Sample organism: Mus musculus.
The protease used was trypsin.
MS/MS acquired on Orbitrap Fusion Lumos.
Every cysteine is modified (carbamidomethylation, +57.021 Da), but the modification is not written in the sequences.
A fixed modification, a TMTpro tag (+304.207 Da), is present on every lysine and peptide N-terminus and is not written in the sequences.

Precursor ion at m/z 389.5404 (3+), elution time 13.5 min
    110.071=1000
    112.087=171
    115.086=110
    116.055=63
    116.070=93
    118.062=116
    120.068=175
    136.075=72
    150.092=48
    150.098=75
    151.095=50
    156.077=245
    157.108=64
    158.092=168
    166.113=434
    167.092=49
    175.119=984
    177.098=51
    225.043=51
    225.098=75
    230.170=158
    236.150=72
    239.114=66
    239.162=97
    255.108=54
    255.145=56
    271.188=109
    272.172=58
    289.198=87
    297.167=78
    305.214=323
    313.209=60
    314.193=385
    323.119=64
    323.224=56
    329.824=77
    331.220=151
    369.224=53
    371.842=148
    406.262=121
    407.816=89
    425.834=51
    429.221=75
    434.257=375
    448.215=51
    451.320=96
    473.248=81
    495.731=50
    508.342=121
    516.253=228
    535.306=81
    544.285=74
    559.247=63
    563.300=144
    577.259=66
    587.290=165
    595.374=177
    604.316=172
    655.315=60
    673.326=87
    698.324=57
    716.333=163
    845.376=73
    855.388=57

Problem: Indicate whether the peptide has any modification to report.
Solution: No, none.

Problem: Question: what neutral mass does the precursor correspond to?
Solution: It is 1165.599 Da, since (m/z − 1.00728) × 3 gives that value.

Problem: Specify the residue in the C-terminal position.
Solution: The residue is arginine (R).

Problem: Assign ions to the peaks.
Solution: y1 +R (175.119), y2 +R (331.220), y2 2+ (166.113), y5 +ASD (604.316), b1 +E (434.257), b2 +E (563.300), y1-H2O (157.108), y1-NH3 (158.092), y2-H2O (313.209), y2-NH3 (314.193), y3-NH3 (429.221), y4-NH3 (516.253), y5-NH3 (587.290), y6-NH3 (716.333), a1 (406.262), a2 (535.306), imm. R-NH3 (112.087), cleaved tag (305.214)

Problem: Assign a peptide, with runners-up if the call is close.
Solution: EEASDRR
Assignment confidence: high
Close rivals: none close

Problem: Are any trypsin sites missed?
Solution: Yes: after R6 (1 in all).

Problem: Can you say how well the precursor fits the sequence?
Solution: Using the theoretical m/z of 389.5410, one obtains an error of -1.6 ppm.